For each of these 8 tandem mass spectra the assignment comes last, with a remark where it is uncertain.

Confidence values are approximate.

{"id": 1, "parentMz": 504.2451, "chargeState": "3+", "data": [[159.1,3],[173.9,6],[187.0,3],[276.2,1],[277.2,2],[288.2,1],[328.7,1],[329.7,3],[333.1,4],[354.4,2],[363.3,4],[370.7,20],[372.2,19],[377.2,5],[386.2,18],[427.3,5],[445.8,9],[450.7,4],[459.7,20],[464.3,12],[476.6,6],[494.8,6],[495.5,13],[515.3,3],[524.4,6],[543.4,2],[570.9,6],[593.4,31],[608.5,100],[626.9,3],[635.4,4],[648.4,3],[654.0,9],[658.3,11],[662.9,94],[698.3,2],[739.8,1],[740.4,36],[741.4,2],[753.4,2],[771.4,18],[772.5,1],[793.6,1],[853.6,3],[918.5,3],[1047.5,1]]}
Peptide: DAGREELFEMSVK
Est. probability: 0.99
Interpreted peaks: 333.1 [y3]; 464.3 [y4]; 593.4 [y5]; 740.4 [y6]; 370.7 [y6 2+]; 853.6 [y7]; 427.3 [y7 2+]; 662.9 [y11 2+]; 187.0 [b2]; 658.3 [b6]; 329.7 [b6 2+]; 771.4 [b7]; 386.2 [b7 2+]; 918.5 [b8]; 459.7 [b8 2+]; 1047.5 [b9]; 524.4 [b9 2+]; 654.0 [y11-H2O 2+]; 753.4 [b7-H2O]; 377.2 [b7-H2O 2+]; 450.7 [b8-H2O 2+]; 515.3 [b9-H2O 2+]; 159.1 [a2]; 372.2 [a4]; 741.4 [y6 iso1]; 772.5 [b7 iso1]

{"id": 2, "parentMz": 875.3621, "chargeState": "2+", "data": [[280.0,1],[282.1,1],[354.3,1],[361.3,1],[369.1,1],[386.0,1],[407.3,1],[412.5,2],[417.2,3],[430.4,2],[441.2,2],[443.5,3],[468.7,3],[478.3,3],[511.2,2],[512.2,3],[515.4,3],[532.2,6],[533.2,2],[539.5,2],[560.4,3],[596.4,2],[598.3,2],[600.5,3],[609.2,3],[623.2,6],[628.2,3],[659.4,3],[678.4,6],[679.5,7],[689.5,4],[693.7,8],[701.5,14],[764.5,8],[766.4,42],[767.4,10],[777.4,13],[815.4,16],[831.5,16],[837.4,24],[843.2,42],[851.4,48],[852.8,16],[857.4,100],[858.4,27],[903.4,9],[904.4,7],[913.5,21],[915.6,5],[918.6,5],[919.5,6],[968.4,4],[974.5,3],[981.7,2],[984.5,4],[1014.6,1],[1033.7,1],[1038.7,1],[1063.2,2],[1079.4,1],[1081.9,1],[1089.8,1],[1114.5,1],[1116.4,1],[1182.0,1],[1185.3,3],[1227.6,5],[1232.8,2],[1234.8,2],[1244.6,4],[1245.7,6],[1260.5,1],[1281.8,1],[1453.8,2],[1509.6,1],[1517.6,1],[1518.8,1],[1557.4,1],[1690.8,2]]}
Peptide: unassigned

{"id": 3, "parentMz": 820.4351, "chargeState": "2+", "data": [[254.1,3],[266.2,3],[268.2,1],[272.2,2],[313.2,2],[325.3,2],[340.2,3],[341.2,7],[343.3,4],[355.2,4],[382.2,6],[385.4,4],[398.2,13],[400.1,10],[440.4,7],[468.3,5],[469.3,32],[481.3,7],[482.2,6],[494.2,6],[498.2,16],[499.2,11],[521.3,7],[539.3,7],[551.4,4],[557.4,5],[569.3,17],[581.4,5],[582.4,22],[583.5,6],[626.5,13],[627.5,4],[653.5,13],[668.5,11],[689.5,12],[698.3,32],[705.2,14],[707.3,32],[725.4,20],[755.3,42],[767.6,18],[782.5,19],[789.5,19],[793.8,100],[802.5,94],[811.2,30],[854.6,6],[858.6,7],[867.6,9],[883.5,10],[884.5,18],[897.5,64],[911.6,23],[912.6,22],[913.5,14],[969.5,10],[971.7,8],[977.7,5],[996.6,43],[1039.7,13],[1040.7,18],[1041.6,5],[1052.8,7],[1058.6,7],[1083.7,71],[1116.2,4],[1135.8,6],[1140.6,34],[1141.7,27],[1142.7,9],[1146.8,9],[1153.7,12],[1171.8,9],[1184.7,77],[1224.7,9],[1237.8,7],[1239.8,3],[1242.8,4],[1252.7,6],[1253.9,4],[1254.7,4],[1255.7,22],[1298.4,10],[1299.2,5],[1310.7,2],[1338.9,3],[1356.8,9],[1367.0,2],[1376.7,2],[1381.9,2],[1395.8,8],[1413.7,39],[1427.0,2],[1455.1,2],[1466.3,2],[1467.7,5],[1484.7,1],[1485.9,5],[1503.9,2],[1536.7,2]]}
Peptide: no reliable match

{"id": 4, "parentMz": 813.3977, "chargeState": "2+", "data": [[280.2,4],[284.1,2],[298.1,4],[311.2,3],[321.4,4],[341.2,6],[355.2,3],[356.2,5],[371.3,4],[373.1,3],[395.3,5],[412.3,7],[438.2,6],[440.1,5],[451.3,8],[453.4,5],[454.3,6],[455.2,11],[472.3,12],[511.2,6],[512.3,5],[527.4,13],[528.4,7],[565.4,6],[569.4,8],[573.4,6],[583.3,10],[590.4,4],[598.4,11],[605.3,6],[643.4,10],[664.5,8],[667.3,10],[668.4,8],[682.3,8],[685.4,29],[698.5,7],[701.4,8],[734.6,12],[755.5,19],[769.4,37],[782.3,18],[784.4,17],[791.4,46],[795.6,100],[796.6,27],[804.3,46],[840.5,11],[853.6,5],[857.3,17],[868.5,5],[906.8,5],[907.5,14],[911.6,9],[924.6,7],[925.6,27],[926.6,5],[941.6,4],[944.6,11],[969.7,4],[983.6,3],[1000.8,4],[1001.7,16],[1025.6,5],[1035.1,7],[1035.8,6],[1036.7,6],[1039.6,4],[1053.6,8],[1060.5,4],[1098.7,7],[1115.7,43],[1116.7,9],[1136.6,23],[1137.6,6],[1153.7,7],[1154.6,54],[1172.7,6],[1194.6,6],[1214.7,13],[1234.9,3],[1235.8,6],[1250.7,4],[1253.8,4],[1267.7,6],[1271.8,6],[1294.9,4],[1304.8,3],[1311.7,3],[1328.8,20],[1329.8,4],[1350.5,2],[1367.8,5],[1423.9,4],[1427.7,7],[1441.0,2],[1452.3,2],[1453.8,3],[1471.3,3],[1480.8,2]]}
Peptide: no reliable match

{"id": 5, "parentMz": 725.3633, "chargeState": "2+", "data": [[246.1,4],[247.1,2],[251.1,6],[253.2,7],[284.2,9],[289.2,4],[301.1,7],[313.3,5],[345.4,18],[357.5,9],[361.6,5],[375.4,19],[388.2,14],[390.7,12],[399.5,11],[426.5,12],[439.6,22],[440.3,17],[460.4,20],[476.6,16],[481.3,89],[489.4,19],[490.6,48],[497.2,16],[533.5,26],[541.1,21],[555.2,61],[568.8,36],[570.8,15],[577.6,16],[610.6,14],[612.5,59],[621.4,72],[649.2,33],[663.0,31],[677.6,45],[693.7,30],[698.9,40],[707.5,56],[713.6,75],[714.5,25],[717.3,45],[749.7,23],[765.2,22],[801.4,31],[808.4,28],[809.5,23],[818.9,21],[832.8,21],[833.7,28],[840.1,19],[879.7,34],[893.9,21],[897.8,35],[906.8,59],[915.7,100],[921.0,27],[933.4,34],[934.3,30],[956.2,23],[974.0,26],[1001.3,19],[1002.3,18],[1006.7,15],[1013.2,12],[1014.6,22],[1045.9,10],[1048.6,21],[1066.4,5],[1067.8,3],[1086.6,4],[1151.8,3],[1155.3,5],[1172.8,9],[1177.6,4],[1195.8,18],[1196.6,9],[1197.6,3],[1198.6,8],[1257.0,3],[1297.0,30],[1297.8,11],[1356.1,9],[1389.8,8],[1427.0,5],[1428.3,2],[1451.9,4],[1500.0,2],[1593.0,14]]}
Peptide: no peptide assigned

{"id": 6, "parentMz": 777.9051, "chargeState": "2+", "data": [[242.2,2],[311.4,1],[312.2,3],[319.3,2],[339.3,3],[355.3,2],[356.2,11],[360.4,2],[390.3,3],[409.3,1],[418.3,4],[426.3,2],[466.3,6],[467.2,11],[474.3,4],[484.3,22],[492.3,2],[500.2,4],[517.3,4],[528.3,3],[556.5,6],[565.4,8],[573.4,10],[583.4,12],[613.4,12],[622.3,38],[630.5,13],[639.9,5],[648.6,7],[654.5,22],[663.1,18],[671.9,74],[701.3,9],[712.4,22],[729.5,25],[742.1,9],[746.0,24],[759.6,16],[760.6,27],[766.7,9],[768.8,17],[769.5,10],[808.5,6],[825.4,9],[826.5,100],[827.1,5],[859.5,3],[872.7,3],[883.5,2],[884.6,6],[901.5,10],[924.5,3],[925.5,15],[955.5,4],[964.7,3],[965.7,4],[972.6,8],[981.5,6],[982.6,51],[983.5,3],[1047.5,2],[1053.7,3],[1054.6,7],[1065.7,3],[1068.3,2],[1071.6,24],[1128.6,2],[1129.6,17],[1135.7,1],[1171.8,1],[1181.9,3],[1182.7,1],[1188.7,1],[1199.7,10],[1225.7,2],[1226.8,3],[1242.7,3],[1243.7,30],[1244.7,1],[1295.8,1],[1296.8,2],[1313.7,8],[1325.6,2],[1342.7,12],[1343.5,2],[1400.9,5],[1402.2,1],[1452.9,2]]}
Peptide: no peptide assigned

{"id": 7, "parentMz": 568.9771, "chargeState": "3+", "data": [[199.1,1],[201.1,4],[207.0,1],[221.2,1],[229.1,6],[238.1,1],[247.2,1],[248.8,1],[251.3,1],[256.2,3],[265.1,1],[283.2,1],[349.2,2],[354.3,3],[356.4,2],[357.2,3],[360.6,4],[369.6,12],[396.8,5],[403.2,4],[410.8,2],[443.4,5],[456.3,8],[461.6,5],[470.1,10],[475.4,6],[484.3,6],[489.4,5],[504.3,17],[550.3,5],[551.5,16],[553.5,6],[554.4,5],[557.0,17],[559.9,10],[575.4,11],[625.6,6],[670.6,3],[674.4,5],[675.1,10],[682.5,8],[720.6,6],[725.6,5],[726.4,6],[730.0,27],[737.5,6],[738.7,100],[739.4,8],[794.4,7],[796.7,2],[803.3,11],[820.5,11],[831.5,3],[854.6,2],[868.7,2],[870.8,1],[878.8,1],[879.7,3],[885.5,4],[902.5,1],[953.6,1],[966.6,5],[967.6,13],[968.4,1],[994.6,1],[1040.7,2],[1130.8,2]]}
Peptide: unknown

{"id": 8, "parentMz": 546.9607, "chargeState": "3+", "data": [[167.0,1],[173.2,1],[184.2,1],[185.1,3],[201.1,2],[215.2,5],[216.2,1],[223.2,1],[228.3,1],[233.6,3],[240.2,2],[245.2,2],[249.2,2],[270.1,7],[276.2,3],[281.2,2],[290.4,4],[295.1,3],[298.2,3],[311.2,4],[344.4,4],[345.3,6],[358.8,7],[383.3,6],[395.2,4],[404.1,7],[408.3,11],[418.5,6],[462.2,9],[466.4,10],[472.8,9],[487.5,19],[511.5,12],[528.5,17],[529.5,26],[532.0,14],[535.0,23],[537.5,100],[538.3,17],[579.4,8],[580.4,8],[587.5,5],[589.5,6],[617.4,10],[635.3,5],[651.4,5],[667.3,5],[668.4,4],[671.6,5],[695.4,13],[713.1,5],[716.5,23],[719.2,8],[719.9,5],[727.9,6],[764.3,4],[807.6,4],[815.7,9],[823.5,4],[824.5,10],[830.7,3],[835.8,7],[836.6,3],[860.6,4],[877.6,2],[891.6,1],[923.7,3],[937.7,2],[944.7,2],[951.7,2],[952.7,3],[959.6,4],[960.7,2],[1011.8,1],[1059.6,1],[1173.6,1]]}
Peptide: none found

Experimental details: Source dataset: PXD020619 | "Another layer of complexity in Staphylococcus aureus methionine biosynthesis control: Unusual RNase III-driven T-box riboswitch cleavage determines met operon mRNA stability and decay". The sample material stems from Staphylococcus aureus subsp. aureus str. Newman. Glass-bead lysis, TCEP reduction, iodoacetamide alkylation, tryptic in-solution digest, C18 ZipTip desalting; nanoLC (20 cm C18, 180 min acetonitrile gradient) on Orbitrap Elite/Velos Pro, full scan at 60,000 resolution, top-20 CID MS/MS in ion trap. Peptides were produced with trypsin as the protease. Fragment m/z values are accurate only to about 0.5.